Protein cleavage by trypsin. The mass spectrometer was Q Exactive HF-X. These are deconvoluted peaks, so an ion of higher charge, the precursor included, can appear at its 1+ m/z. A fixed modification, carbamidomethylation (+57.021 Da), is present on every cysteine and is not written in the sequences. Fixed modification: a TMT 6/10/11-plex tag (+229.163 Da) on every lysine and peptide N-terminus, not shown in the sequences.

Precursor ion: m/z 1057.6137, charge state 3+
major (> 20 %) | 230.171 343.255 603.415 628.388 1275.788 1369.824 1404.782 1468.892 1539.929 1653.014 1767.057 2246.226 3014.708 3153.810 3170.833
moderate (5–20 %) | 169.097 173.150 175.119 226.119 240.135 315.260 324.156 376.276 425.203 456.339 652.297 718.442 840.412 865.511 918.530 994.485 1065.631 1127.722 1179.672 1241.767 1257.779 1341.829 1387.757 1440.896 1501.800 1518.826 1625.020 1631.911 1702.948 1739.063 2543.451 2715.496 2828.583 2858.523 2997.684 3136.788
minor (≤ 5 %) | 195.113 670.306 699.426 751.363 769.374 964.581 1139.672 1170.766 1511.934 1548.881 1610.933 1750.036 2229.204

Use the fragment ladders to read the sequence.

The 3+ precursor at m/z 1057.6137 corresponds to a neutral mass of 3169.819 Da.

The y series goes from the C-terminus, and its starting value is water plus a proton (19.018):
y1 175.119: +156.101 = R
y3 603.415: +428.296 = possibly A + K(+229.16) (order not shown)
y4 718.442: +115.027 = D
y5 865.511: +147.069 = F
y6 964.581: +99.070 = V
y7 1065.631: +101.050 = T
y8 1179.672: +114.041 = N
y10 1404.782: +225.110 = possibly P + Q (order not shown)
y11 1518.826: +114.044 = N
y12 1631.911: +113.085 = L/I
y13 1702.948: +71.037 = A
y ion 2543.451: +840.503 = a gap, not read here
y ion 2715.496: +172.045 = possibly D + G (order not shown)
y ion 2828.583: +113.087 = L/I
Delta mass, final y ion to intact peptide (MH+): 342.24 = L/I with the terminal +229.16

b series, read from the N-terminus, starting from a proton (1.007):
b1 343.255: +342.248 = L/I with the terminal +229.16
b2 456.339: +113.084 = L/I
b4 628.388: +172.049 = possibly D + G (order not shown)
b5 699.426: +71.038 = A
b7 1127.722: +428.296 = possibly A + K(+229.16) (order not shown)
b8 1241.767: +114.045 = N
b9 1369.824: +128.057 = Q
b10 1468.892: +99.068 = V
b11 1539.929: +71.037 = A
b12 1653.014: +113.085 = L/I
b13 1767.057: +114.043 = N

Partial sequence: LL{172.049}A{428.296}NQVALN{225.110}NTVFD{428.296}R. I and L are not distinguished.

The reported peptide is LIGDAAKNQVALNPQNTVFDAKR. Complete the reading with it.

172.049: GD, 172.048 by calculation
428.296: AK[TMT6plex], 428.295 by calculation
225.110: PQ, 225.111 by calculation
428.296: AK[TMT6plex], 428.295 by calculation
Calculated mass 3169.818 Da; observed 3169.819 Da.

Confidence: 99%
Explained peaks:
y1	175.119
int PQ	226.119
cleaved tag	230.171
a1	315.260
b1	343.255
b2	456.339
y3	603.415
b4	628.388
b5	699.426
y4	718.442
y5	865.511
y6	964.581
y7	1065.631
b7	1127.722
y8	1179.672
b8	1241.767
a9	1341.829
b9	1369.824
y10-17	1387.757
y10	1404.782
a10	1440.896
b10	1468.892
y11-17	1501.800
a11	1511.934
y11	1518.826
b11	1539.929
a12	1625.020
y12	1631.911
b12	1653.014
y13	1702.948
a13	1739.063
b13-17	1750.036
b13	1767.057
y19	2543.451
y21	2715.496
y22	2828.583
parent	3170.833